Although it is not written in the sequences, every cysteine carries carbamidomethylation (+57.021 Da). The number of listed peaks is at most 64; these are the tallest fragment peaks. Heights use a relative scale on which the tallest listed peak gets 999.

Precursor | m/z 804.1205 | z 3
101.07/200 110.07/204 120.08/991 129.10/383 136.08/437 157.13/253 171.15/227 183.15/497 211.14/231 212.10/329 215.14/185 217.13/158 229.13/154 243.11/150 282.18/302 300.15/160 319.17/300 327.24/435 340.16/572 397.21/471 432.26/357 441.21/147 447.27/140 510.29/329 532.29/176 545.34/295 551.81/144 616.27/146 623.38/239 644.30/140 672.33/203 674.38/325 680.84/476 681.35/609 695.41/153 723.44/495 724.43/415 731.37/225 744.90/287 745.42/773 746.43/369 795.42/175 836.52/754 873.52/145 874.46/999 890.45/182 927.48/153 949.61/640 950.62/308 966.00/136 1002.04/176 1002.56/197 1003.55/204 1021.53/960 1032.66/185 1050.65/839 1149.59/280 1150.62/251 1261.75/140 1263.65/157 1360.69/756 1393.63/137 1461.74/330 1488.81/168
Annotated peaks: 319.17 -> y3 +SGR, 432.26 -> y4 +L, 545.34 -> y5 +L, 674.38 -> y6 +E, 745.42 -> y7 +A, 874.46 -> y8 +E, 1021.53 -> y9 +F, 1149.59 -> y10 +Q, 1263.65 -> y11 +N, 1360.69 -> y12 +P, 680.84 -> y12 2+, 1461.74 -> y13 +T, 731.37 -> y13 2+, 327.24 -> b3 +KVV, 723.44 -> b7, 836.52 -> b8 +I, 949.61 -> b9 +I, 1050.65 -> b10 +T, 1261.75 -> b12 +PN, 695.41 -> b13 2+ +Q, 672.33 -> y12-NH3 2+, 211.14 -> b2-NH3, 1032.66 -> b10-H2O, 212.10 -> int PN, 215.14 -> int IT, 243.11 -> int NQ, 282.18 -> int PLA, 300.15 -> int LAD, 340.16 -> int PNQ, 397.21 -> int PLAD, 441.21 -> int TPNQ, 510.29 -> int PLADI, 616.27 -> int PNQFE, 623.38 -> int PLADII, 101.07 -> Q immonium, 120.08 -> F immonium, 681.35 -> y12 2+ 13C
Putative peptide: KVVPLADIITPNQFEAELLSGR (good, 90%)
Mods: none
Theoretical neutral mass: 2409.3268 Da
Error: +5.4 ppm
Share of listed intensity explained: 71%
Species: Homo sapiens
Measured neutral mass: 2409.340 Da

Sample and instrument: Origin (species): Homo sapiens. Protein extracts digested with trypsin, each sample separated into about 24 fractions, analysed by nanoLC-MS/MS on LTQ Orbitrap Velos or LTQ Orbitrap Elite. Fragmentation: HCD.